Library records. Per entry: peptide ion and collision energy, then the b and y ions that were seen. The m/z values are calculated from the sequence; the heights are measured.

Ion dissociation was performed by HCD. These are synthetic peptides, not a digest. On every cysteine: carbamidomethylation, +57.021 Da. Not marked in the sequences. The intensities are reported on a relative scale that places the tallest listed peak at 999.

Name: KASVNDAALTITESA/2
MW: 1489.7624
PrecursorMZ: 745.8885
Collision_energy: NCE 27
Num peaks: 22
177.09 625 y2
200.14 25 b2
306.13 188 y3
386.24 64 b4
407.18 428 y4
435.74 64 b9 2+
486.26 578 b10 2+
520.26 87 y5
542.80 107 b11 2+
593.33 553 b12 2+
615.31 96 b6
621.31 101 y6
657.85 104 b13 2+
686.35 234 b7
701.36 280 b14 2+
734.39 46 y7
757.38 457 b8
870.47 999 b9
971.52 987 b10
1084.60 898 b11
1185.65 323 b12
1314.69 150 b13

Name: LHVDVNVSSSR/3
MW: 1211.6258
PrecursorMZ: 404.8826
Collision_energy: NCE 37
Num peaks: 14
175.12 305 y1
218.61 5 y4 2+
233.13 26 b4 2+
251.15 754 b2
262.15 131 y2
349.18 552 y3
350.22 254 b3
436.22 999 y4
465.25 596 b4
535.28 142 y5
564.31 195 b5
649.33 16 y6
678.36 105 b6
777.43 4 b7

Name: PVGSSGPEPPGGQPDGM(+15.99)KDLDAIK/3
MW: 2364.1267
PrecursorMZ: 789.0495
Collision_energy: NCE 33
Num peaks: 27
147.11 367 y1
197.13 378 b2
254.15 255 b3
260.20 150 y2
331.23 240 y3
341.18 198 b4
428.21 70 b5
446.26 87 y4
485.24 130 b6
503.77 104 y9 2+
559.34 160 y5
561.28 59 y10 2+
609.81 341 y11 2+
674.37 129 y6
711.33 626 b8
779.38 117 y15 2+
808.38 103 b9
827.91 999 y16 2+
962.46 53 b11
1006.52 100 y9
1019.48 122 b12
1056.50 63 y21 2+
1085.01 84 y22 2+
1121.55 62 y10
1147.54 162 b13
1218.60 317 y11
1654.81 66 y16

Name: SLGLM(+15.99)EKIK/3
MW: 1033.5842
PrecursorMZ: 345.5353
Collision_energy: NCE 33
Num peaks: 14
147.11 865 y1
201.12 282 b2
258.14 198 b3
260.20 549 y2
332.69 204 y5 2+
371.23 279 b4
388.29 430 y3
389.23 192 y6 2+
417.74 152 y7 2+
517.33 577 y4
518.26 345 b5
664.37 999 y5
777.45 30 y6
834.48 77 y7

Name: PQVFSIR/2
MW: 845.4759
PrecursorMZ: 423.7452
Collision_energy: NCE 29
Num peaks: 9
175.12 151 y1
226.12 533 b2
261.66 25 y4 2+
288.20 35 y2
325.19 91 b3
375.24 100 y3
522.30 457 y4
621.37 999 y5
749.43 627 y6